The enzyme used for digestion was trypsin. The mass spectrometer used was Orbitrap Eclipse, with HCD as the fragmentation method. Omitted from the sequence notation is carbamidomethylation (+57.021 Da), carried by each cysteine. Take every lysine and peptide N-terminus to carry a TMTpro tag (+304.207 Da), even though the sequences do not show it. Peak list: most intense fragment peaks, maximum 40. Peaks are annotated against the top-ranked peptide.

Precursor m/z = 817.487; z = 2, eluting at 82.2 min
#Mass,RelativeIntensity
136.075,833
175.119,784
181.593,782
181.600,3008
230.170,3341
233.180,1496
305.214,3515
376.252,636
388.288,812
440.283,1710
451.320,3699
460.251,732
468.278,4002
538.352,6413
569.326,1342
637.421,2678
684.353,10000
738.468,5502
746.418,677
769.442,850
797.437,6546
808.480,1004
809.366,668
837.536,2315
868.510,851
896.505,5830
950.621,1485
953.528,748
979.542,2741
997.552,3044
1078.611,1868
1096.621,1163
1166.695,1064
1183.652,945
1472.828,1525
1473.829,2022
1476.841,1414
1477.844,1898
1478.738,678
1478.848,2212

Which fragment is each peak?
y1+ (451.320), y2+ (538.352), y3+ (637.421), y4+ (738.468), y5+ (837.536), y6+ (950.621), y8+ (1166.695), b1+ (468.278), b2+ (569.326), b3+ (684.353), b4+ (797.437), b5+ (896.505), b6+ (997.552), b7+ (1096.621), b8+ (1183.652), b6-H2O+ (979.542), b7-H2O+ (1078.611), a1+ (440.283), a4+ (769.442), a5+ (868.510), p-H2O++ (808.480), immonium Y (136.075), cleaved tag (305.214)

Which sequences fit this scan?
  YTDLVTVSK | confident, 99%

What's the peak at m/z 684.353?
The identity of the m/z 684.353 peak is b3+: the first 3 residues (YTD), charge 1+.

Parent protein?
Ras GTPase-activating-like protein IQGAP2 (Iqgap2, Q3UQ44), residues 1197 to 1205.

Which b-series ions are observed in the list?
b1, b2, b3, b4, b5, b6, b7 and b8.